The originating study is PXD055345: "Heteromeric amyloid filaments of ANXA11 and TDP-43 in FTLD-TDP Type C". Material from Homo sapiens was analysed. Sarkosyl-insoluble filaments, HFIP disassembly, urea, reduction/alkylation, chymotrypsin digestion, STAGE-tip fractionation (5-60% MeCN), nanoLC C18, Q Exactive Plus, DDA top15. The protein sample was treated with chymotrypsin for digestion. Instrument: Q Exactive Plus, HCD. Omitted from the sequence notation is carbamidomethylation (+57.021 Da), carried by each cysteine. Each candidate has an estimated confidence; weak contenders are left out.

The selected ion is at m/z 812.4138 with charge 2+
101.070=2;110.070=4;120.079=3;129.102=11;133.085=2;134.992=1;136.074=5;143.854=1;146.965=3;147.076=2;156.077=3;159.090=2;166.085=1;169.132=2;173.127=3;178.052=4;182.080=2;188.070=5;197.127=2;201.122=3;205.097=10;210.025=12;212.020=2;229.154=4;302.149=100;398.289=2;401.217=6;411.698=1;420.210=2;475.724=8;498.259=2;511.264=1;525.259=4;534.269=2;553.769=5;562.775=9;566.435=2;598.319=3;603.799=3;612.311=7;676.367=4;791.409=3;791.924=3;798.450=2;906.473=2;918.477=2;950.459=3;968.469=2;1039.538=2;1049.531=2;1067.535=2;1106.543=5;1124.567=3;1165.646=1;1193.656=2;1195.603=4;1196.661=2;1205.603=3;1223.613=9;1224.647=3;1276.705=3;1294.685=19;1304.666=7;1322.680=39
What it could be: {"EPSQRQNQVGVVPW": 0.90}
Mods: none; Molecular formula: C71H110N22O22; Matched intensity: 66%; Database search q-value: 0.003; Protein match: ATP-dependent RNA helicase A (DHX9, Q08211); Order taken from the database: E1-Q8
Fragment annotation: 101.070 (immonium Q); 159.090 (immonium W); 169.132 (VP-CO internal); 197.127 (VP internal); 205.097 (y1+); 302.149 (y2+); 401.217 (y3+); 411.698 (b7-H2O++); 475.724 (b8-H2O++); 525.259 (b9-H2O++); 534.269 (b9++); 553.769 (b10-H2O++); 562.775 (b10++); 603.799 (b11-NH3++); 612.311 (b11++); 968.469 (b8+); 1067.535 (b9+); 1106.543 (b10-H2O+); 1205.603 (b11-H2O+); 1223.613 (b11+); 1294.685 (a12+); 1304.666 (b12-H2O+); 1322.680 (b12+)